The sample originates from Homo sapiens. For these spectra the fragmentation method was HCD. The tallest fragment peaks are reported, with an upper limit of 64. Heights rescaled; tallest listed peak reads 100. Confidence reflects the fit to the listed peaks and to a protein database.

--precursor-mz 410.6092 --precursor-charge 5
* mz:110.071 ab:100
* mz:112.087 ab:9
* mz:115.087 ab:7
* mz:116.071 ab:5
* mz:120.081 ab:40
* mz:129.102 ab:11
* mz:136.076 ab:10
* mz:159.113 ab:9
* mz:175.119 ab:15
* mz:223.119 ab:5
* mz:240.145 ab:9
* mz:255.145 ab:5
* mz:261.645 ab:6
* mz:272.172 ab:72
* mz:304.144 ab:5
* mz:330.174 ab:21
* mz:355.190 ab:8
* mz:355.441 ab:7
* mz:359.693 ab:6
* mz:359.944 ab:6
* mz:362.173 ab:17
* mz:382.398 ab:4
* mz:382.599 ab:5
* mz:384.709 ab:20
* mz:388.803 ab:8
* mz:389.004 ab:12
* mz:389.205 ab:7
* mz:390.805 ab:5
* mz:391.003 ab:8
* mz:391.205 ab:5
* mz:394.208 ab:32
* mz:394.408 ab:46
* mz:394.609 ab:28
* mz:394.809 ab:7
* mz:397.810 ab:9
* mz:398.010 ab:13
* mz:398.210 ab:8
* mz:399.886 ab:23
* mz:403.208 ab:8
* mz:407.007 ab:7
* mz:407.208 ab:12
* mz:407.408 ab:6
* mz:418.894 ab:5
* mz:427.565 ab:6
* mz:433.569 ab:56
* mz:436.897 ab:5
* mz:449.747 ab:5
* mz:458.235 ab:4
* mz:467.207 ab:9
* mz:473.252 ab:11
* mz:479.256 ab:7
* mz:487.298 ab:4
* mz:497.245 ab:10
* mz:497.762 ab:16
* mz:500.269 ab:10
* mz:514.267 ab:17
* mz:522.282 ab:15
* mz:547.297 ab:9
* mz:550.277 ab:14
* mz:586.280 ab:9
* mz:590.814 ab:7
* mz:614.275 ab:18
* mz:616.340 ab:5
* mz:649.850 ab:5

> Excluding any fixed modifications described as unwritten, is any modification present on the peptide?
Yep: oxidation on M1.

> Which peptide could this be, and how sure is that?
M(ox)RYFHTSVSRPGRGEPR 0.99

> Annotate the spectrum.
110.071 Imm-H | 112.087 Imm-R-NH3 | 120.081 Imm-F | 136.076 Imm-Y | 175.119 y_1 | 240.145 b_2-CH4SO | 255.145 y_2-NH3 | 272.172 y_2 | 304.144 b_2 | 384.709 y_7++ | 397.810 prec-CH4SO^5 | 398.010 prec-CH4SO^5 M+1 | 398.210 prec-CH4SO^5 M+2 | 399.886 y_11+++ | 403.208 b_3-CH4SO | 407.007 prec-H2O^5 | 407.208 prec-NH3^5 | 407.408 prec-NH3^5 M+1 | 433.569 y_12+++ | 458.235 y_4 | 467.207 b_3 | 479.256 y_13+++ | 497.245 PGRGE internal | 497.762 y_9-NH3++ | 547.297 y_10-NH3++ | 550.277 b_14+++ | 586.280 a_4 | 590.814 y_11-NH3++ | 614.275 b_4 | 649.850 y_12++

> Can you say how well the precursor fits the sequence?
Theoretical m/z = 410.6097, thus error = -1.3 ppm.

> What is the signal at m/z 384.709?
The peak at m/z 384.709 is assigned to y_7++, which represents the last 7 residues (PGRGEPR), charge 2+.

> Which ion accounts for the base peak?
m/z 110.071 is assigned as Imm-H, that is, the immonium ion of histidine.

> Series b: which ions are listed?
b2, b3, b4 and b14.